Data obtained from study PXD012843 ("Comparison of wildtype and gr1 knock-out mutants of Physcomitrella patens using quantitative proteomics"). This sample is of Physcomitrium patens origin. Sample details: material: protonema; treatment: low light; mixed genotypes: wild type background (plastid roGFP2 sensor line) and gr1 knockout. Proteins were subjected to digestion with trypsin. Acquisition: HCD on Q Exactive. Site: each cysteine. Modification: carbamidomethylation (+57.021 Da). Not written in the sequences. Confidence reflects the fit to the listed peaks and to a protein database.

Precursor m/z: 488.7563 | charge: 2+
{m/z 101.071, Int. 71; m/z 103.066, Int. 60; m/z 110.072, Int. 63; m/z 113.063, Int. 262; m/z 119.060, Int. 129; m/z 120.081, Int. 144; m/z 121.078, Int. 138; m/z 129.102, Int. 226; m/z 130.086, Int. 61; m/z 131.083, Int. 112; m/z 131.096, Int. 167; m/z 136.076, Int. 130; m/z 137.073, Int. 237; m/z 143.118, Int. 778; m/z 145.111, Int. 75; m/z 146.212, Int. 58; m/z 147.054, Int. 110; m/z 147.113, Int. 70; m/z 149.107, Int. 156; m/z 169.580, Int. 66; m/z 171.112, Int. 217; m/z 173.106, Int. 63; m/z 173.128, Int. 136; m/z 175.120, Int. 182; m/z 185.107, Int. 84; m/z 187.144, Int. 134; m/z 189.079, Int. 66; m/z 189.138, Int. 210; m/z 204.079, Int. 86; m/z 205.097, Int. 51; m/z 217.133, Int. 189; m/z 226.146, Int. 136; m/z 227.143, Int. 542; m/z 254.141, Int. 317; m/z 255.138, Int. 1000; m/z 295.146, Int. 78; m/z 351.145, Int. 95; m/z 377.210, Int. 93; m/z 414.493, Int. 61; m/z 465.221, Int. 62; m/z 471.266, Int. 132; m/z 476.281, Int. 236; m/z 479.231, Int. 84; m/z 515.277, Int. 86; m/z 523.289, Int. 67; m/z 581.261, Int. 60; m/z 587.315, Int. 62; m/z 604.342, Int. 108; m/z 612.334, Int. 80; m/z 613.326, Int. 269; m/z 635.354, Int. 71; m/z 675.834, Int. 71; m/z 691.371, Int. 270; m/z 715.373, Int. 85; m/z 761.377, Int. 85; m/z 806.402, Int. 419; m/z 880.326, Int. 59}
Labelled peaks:
ion	m/z
y1	175.120
y3	377.210
y4	476.281
y5	604.342
y6	691.371
y7	806.402
b2	171.112
y5-NH3	587.315
a2	143.118
Imm-Q	101.071
Proposed peptide: GLDSQVTTR (0.99)
Formula: C39H69N13O16; Mass error: -0.5 ppm; Matched intensity: 27%; Backbone bonds with an ion: 6 of 8; Protein match: BAHD family acyltransferase, clade V (LOC112293457, A9RLD4); Taxon: Physcomitrium patens; Stretches of unproven order: G1-L2